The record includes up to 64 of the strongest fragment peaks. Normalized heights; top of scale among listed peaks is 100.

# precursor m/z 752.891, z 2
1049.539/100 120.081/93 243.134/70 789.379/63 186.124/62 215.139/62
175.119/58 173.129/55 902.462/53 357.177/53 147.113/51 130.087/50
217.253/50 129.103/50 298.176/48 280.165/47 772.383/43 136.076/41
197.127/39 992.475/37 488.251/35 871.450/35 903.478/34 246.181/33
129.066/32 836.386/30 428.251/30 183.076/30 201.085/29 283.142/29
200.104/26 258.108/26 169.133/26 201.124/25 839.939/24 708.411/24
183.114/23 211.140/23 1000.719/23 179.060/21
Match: IENVFLTAEQANR
Match confidence: very strong, 99%
PTMs: none; Calculated mass: 1503.7682 Da; Bonds covered: 7 of 12; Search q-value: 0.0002; Protein's organism: Proteus mirabilis; Order taken from the database: I1-E2, T7-E9, Q10-N12
Assigned peaks:
1049.539/100[y9] 120.081/93[imm. F] 243.134/70[b2] 789.379/63[y7] 186.124/62[n/a] 215.139/62[a2]
175.119/58[y1] 173.129/55[n/a] 902.462/53[y8] 357.177/53[b3] 147.113/51[n/a] 130.087/50[n/a]
217.253/50[n/a] 129.103/50[n/a] 298.176/48[n/a] 280.165/47[n/a] 772.383/43[n/a] 136.076/41[n/a]
197.127/39[n/a] 992.475/37[n/a] 488.251/35[y4] 871.450/35[b8-NH3] 903.478/34[n/a] 246.181/33[n/a]
129.066/32[n/a] 836.386/30[n/a] 428.251/30[n/a] 183.076/30[n/a] 201.085/29[n/a] 283.142/29[n/a]
200.104/26[n/a] 258.108/26[n/a] 169.133/26[n/a] 201.124/25[n/a] 839.939/24[n/a] 708.411/24[n/a]
183.114/23[n/a] 211.140/23[n/a] 1000.719/23[n/a] 179.060/21[n/a]

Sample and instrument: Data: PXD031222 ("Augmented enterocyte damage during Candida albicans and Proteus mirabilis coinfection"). Species in the dataset: Candida albicans and Proteus mirabilis HI4320. Conditions of this sample: strain: HI4320; medium: KBM cell culture medium; treatment: none (unconditioned medium); time: 5 h. Peptides were produced with trypsin as the protease. Tandem mass spectra were obtained on Q Exactive HF.